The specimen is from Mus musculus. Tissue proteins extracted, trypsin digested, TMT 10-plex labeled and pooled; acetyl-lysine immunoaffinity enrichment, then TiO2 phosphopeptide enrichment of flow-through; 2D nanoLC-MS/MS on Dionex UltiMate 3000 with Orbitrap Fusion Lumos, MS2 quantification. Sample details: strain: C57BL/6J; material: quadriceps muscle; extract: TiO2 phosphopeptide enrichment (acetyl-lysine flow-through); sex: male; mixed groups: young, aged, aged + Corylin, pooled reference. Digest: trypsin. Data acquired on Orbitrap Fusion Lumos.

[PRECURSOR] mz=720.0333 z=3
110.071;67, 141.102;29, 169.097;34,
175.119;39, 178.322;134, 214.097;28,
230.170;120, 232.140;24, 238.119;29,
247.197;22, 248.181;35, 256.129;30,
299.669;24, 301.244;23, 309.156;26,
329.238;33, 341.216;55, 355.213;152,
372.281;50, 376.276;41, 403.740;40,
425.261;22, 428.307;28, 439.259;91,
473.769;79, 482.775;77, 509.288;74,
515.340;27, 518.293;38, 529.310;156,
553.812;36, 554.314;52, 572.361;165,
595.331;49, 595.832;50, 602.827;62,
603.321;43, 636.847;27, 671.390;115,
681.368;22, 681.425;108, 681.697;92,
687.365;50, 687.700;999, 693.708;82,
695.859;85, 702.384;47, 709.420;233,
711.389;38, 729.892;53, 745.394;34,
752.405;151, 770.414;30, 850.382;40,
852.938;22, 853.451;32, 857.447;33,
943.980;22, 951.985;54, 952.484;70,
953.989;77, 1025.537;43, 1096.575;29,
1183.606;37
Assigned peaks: 110.07 [imm(H)], 175.12 [y_1+], 230.17 [whole tag], 232.14 [y_2+], 238.12 [int(PAS-H2O)], 256.13 [int(PAS)], 299.67 [y_6-H3PO4++], 301.24 [a_1+], 329.24 [b_1+], 355.21 [b_5++], 403.74 [b_6++], 428.31 [b_2+], 439.26 [b_7++], 473.77 [b_8-H2O++], 482.78 [b_8++], 509.29 [b_9-H2O++], 515.34 [b_3+], 518.29 [b_9++], 529.31 [y_5+], 553.81 [b_10++], 572.36 [b_4+], 595.33 [b_11-H2O++], 595.83 [b_11-H2O++ isotope], 681.43 [a_5+], 709.42 [b_5+], 752.41 [y_8-H3PO4+], 850.38 [y_8+], 853.45 [y_9-H3PO4+], 1025.54 [y_11-H3PO4+], 1096.58 [y_12-H3PO4+], 1183.61 [y_13-H3PO4+]
Plausible peptides:
* [+229.1629]-VVSGHPASAATTPGS[+79.9663]PSLGR (prob. 95%)
Elemental formula: C86[13C]4H150N26[15N]O32P
Calculated monoisotopic mass: 2157.0782 Da
Backbone bonds with an ion: 14 of 19
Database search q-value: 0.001
From protein: Tensin-1 (Tns1, E9Q0S6)
Protein positions: 1383-1402
Species: Mus musculus
Specificity: one end was not made by the enzyme
Order taken from the database: P13-S15, P16-L18